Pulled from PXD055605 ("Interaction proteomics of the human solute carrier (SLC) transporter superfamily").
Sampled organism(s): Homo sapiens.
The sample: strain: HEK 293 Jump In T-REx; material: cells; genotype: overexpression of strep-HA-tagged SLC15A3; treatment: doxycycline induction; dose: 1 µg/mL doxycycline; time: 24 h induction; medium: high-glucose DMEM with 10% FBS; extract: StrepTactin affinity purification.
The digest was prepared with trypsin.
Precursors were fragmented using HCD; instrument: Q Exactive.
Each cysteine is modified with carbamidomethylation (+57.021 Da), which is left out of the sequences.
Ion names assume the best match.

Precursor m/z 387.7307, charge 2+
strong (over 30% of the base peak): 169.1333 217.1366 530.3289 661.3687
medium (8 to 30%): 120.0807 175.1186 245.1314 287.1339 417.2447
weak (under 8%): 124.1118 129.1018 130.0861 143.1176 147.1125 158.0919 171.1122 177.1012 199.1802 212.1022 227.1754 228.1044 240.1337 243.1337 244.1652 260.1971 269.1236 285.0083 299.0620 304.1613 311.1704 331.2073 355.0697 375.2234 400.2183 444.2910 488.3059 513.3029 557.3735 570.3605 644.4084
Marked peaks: 147.11 is y1 | 417.24 is y4 | 530.33 is y5 | 661.37 is y6 | 245.13 is b2 | 129.10 is y1-H2O | 130.09 is y1-NH3 | 400.22 is y4-NH3 | 513.30 is y5-NH3 | 217.14 is a2
Potential peptides:
1. IMLVGNK (0.95)
Error: -0.1 ppm | Explained intensity: 52% | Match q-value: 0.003